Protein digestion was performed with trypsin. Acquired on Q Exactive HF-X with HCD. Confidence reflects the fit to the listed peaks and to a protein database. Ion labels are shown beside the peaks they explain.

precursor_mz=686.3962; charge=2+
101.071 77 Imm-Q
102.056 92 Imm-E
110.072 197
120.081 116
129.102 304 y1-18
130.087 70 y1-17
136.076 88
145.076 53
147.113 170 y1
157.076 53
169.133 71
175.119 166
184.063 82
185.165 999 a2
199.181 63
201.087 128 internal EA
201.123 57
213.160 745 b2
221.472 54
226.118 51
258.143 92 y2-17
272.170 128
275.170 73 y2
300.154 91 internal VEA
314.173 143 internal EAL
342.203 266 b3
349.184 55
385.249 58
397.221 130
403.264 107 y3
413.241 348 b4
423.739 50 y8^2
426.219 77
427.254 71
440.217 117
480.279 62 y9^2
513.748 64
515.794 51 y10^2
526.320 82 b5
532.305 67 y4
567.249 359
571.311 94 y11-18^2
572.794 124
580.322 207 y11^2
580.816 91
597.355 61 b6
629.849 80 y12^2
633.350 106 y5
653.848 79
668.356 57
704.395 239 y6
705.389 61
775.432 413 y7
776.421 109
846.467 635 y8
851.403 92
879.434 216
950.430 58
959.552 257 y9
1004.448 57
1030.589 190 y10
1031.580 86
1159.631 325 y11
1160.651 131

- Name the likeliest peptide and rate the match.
  LVEALAAATEKQK
Assignment confidence: 99%
Competing matches: none

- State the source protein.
  Tudor-interacting repair regulator protein (NUDT16L1, Q9BRJ7), residues 188 to 200.

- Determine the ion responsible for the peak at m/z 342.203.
  m/z 342.203 represents b3, namely the first 3 residues (LVE), charge 1+.

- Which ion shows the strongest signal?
  m/z 185.165 is due to a2, that is, the first 2 residues (LV), charge 1+, minus CO.

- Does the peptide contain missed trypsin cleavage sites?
  1, on the C-terminal side of K11.